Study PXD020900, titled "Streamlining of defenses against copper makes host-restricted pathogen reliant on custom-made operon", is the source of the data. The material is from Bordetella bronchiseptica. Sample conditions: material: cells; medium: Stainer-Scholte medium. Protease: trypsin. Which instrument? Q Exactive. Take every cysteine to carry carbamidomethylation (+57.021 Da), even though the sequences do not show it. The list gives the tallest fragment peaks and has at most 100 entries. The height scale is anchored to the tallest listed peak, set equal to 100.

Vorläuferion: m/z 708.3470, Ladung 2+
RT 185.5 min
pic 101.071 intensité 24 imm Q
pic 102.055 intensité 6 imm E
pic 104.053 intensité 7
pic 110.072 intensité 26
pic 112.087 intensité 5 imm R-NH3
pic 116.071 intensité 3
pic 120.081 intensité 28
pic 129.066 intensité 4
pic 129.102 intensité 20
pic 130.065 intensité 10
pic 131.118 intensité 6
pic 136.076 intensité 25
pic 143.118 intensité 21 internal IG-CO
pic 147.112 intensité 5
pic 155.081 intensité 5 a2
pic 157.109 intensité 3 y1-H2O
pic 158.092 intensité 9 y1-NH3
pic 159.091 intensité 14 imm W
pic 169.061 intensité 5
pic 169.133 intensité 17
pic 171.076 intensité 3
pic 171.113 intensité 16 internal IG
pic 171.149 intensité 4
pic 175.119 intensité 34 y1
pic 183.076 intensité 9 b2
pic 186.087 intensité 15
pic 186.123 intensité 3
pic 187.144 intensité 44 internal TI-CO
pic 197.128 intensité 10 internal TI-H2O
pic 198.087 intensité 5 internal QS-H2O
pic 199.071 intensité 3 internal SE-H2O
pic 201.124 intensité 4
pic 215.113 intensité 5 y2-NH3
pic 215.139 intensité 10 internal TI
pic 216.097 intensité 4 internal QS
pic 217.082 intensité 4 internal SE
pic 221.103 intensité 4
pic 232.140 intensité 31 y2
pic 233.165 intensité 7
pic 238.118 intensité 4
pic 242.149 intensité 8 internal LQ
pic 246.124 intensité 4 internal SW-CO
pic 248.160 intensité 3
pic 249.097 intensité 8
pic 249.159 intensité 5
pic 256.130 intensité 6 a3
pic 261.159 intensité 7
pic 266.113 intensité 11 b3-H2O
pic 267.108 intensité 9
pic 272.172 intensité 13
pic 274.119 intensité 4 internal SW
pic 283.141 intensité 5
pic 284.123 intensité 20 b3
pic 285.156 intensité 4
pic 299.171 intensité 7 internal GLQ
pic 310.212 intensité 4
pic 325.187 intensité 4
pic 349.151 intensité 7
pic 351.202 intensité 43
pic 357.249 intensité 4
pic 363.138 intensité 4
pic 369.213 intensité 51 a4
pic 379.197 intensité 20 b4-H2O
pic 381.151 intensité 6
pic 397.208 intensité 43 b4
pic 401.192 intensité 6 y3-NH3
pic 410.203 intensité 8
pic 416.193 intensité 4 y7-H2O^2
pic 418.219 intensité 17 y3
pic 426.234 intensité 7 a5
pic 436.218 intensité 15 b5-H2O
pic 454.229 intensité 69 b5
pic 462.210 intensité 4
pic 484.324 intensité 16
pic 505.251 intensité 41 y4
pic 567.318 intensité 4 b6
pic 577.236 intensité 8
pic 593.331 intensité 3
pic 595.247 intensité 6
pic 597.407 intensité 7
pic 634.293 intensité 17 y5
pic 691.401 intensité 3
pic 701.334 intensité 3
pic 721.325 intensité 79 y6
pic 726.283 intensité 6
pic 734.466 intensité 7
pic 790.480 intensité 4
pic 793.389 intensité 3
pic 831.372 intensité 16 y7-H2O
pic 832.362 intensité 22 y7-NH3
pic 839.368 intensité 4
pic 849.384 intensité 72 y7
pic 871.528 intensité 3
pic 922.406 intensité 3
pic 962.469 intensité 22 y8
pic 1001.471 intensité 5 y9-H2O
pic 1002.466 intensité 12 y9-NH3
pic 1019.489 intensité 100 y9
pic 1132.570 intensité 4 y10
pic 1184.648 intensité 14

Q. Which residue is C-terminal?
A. Arginine (R)

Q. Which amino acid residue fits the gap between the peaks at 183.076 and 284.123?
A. Gap: 101.047 | Match: threonine (T) | Residue mass: 101.048

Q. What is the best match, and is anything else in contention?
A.
* (pyro)-QATIGLQSESWGR, 99%

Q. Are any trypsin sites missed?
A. There are none.